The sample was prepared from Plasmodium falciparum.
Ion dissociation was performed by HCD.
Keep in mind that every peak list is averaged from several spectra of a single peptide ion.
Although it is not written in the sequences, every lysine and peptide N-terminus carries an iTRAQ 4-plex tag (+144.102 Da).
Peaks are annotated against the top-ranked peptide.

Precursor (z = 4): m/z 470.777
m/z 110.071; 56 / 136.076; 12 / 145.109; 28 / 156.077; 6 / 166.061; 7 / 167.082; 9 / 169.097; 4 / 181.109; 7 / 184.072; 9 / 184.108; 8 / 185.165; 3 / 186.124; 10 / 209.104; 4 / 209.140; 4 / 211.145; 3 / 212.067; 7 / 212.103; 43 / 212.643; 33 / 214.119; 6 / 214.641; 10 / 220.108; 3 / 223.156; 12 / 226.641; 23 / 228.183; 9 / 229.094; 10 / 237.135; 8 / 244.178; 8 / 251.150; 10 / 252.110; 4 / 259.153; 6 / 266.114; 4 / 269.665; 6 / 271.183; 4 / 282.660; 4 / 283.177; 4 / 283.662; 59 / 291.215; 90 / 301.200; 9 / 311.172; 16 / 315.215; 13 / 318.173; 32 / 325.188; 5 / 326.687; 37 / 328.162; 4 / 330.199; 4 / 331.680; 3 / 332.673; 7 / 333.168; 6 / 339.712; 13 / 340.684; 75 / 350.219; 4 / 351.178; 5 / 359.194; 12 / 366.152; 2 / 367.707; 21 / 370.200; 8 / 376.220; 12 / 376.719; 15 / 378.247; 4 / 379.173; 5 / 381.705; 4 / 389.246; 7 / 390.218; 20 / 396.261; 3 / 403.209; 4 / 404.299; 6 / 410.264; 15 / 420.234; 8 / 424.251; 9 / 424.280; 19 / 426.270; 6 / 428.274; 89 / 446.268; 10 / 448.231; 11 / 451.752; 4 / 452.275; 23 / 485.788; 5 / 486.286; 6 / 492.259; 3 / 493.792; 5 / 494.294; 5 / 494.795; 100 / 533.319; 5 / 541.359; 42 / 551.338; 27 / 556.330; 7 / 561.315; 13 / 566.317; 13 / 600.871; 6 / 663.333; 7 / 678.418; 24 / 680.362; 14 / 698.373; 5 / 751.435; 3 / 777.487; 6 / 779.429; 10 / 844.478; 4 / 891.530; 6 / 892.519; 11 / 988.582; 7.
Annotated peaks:
291.215  y(1)
428.274  y(2)
214.641  y(2)++
541.359  y(3)
271.183  y(3)++
678.418  y(4)
339.712  y(4)++
777.487  y(5)
389.246  y(5)++
891.530  y(6)
446.268  y(6)++
988.582  y(7)
494.795  y(7)++
330.199  y(7)+++
551.338  y(8)++
600.871  y(9)++
244.178  b(1)
315.215  b(2)
452.275  b(3)
226.641  b(3)++
566.317  b(4)
283.662  b(4)++
680.362  b(5)
340.684  b(5)++
779.429  b(6)
390.218  b(6)++
892.519  b(7)
410.264  y(2)-H2O
663.333  b(5)-NH3
331.680  b(5)-H2O++
381.705  b(6)-NH3++
486.286  b(8)-H2O++
424.280  a(3)
751.435  a(6)
181.109  int(AH-CO)
184.108  int(PN-CO)
186.124  int(NV-CO)
209.104  int(AH)
209.140  int(VH-CO)
211.145  int(LP)
212.103  int(PN)
214.119  int(NV)
223.156  int(HL-CO)
229.094  int(NN)
237.135  int(VH)
251.150  int(HL)
252.110  int(HN)
311.172  int(PNV)
325.188  int(LPN)
328.162  int(NNV)
350.219  int(VHL)
351.178  int(NVH)
366.152  int(HNN)
424.251  int(NVLP)
448.231  int(PNVH)
561.315  int(PNVHL)
698.373  int(PNVHLH)
110.071  immonium H
145.109  cleaved tag
Top candidate: VAHNNVLPNVHLHK
Certainty: 0.99
Modified residues: only the fixed ones; Molecular formula: C79[13C]6H138N26[15N]2O20; Explained intensity: 75%; Residues whose order the peaks leave open: none